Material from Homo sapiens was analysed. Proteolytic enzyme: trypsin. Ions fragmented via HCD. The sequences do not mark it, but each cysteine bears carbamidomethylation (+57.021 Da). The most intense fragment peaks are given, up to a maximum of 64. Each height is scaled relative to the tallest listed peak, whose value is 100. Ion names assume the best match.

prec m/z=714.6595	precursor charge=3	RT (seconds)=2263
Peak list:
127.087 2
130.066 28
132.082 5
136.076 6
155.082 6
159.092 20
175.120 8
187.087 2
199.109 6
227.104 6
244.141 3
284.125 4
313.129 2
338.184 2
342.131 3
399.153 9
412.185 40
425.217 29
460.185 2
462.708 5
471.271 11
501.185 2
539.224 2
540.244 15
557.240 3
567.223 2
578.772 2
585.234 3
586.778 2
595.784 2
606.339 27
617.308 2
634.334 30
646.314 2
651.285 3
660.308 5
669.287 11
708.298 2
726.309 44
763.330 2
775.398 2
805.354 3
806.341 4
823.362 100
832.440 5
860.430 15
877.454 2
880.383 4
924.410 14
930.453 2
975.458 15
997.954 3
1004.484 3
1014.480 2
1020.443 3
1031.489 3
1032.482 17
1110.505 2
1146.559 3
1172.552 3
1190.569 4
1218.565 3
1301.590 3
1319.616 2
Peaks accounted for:
int PG-CO: 127.087
Y immonium: 136.076
int PG: 155.082
W immonium: 159.092
y1: 175.120
int TP: 199.109
int PE: 227.104
b2: 244.141
int PGE: 284.125
y2: 338.184
int PEN[+0.9840]: 342.131
int PEN[+0.9840]G: 399.153
y7++: 412.185
y3: 425.217
int N[+0.9840]GWT: 460.185
y8++: 462.708
b4: 471.271
y4: 540.244
int PEN[+0.9840]GW: 585.234
a5: 606.339
b5-NH3: 617.308
b5: 634.334
b11++: 660.308
y5: 669.287
y6-H2O: 708.298
y6: 726.309
y7-H2O: 805.354
y7-NH3: 806.341
y7: 823.362
a7: 832.440
b7: 860.430
y8: 924.410
b8: 975.458
a9: 1004.484
b9: 1032.482
a10: 1190.569
b10: 1218.565
b11-H2O: 1301.590
b11: 1319.616
Leading candidate: SRLNYPEN[+0.9840]GWTPGEDSYR - almost certain
Mods: deamidation on N8; Molecular formula: C93H132N26O33; Explained intensity: 85%; Protein: Neuropilin-1 (NRP1, O14786); Protein positions: 306-323; Precursor neutral mass: 2140.957 Da